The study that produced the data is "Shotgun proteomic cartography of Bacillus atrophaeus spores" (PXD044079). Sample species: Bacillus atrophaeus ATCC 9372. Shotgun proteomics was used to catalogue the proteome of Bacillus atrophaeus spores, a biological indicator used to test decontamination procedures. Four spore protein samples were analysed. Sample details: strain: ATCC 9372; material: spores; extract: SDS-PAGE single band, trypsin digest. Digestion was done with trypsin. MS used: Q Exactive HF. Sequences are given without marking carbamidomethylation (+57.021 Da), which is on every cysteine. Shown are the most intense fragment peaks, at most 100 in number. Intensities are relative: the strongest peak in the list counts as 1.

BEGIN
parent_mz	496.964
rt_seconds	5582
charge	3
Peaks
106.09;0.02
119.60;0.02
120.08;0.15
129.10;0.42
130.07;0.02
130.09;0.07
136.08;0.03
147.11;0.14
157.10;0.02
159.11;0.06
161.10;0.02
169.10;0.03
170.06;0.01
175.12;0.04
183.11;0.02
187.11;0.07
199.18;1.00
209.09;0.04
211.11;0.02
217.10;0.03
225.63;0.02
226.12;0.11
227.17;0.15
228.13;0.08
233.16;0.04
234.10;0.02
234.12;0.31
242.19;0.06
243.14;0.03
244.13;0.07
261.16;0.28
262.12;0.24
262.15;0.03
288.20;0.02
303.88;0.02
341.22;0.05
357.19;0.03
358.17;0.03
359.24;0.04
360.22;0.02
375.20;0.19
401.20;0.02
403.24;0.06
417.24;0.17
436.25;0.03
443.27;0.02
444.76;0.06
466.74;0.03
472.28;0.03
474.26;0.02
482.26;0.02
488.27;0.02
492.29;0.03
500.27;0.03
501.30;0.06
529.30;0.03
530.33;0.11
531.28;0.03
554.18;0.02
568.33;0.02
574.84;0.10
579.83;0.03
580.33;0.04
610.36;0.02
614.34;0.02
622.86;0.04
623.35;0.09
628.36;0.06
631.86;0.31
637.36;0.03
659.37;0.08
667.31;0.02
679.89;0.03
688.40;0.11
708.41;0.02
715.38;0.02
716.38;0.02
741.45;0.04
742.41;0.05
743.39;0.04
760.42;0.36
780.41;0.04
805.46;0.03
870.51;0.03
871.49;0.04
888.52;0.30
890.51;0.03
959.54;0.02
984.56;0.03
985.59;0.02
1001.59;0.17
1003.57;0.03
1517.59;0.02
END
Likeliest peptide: LINFLKTELGVNK, 0.99
Molecular formula: C69H117N17O19
Explained intensity: 78%
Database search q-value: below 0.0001
Protein match: Isocitrate dehydrogenase [NADP] (BATR1942_12350, A0ABM5M049)
Protein positions: 166-178
Organism: Bacillus atrophaeus
Measured neutral mass: 1487.870 Da
Order taken from the database: none
Fragment annotation: {"y1+": 147.11, "y2+": 261.16, "y3+": 360.22, "y4+": 417.24, "y5+": 530.33, "y6+": 659.37, "y7+": 760.42, "y8+": 888.52, "y8++": 444.76, "y9+": 1001.59, "y9++": 501.30, "y10++": 574.84, "y11++": 631.86, "y12++": 688.40, "b2+": 227.17, "b3+": 341.22, "y1-H2O+": 129.10, "y1-NH3+": 130.09, "y2-H2O+": 243.14, "y2-NH3+": 244.13, "y7-H2O+": 742.41, "y7-NH3+": 743.39, "y8-H2O+": 870.51, "y8-NH3+": 871.49, "y8-NH3++": 436.25, "y9-NH3+": 984.56, "y9-H2O++": 492.29, "y11-H2O++": 622.86, "y11-NH3++": 623.35, "y12-NH3++": 679.89, "a2+": 199.18, "int. GV": 157.10, "int. IN": 228.13, "int. NF-CO": 234.12, "int. LK": 242.19, "int. NF": 262.12, "int. INF": 375.20, "int. TELG": 401.20, "int. LKTE": 472.28, "F immonium": 120.08}